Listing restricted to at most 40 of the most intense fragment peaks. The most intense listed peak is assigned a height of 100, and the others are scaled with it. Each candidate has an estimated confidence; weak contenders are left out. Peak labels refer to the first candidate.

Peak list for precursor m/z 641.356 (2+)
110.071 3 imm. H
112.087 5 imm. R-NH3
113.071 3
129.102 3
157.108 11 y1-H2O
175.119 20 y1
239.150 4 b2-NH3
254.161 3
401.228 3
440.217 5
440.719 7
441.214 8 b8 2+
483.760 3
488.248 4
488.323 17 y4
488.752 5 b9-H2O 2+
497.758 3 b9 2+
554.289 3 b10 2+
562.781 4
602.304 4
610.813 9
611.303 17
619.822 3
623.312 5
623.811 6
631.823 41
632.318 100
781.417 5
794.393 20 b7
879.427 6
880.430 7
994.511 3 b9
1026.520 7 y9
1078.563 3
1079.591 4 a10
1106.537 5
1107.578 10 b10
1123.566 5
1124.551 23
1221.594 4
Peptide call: VRSQAHDSILR
Confidence in the match: 0.99
Modified residues: none
Molecular formula: C53H92N20O17
Calculated monoisotopic mass: 1280.6949 Da
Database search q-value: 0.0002
Source protein: Uncharacterized protein (Amuc_0126, B2ULS6)
Residues: 606-616
Organism: Akkermansia muciniphila
Order taken from the database: V1-R2, S3-D7

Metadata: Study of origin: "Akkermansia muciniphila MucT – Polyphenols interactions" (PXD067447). The origin of the sample is Akkermansia muciniphila ATCC BAA-835. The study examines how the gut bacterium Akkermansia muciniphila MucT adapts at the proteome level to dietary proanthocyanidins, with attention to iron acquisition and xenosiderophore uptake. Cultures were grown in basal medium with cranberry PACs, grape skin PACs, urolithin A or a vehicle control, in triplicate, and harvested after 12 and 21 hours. Experimental condition: strain: MucT (ATCC BAA-835); material: cells; medium: basal medium; treatment: vehicle control; time: 12 h. The proteins were cleaved with trypsin. These are HCD spectra acquired on Orbitrap Exploris 480.